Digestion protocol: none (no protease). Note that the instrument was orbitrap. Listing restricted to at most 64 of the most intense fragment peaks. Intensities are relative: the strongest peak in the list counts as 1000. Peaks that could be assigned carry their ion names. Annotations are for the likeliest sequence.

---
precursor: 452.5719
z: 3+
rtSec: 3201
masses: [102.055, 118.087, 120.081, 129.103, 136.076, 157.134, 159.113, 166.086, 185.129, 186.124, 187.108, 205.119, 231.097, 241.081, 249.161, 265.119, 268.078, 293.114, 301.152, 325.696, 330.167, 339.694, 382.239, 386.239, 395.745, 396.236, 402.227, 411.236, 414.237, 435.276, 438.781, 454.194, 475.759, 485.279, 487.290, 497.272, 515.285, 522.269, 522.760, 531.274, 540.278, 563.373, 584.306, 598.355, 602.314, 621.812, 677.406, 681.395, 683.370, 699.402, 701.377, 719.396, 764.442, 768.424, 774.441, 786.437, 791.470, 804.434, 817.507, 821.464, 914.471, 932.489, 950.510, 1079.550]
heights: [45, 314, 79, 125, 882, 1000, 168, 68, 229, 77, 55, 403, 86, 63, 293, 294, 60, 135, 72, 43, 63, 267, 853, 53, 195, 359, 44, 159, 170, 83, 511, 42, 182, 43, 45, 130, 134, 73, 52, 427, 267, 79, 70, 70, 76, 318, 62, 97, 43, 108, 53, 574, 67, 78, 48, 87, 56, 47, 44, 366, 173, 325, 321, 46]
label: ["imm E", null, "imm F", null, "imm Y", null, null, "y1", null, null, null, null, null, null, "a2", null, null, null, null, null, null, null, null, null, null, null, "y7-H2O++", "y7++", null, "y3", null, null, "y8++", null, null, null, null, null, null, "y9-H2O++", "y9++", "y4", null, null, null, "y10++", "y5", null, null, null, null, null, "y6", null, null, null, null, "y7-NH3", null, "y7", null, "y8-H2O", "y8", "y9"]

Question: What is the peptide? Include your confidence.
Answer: LYEEGSNKRLF 99%

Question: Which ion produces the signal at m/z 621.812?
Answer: The ion at m/z 621.812 is y10++, corresponding to the last 10 residues (YEEGSNKRLF), charge 2+.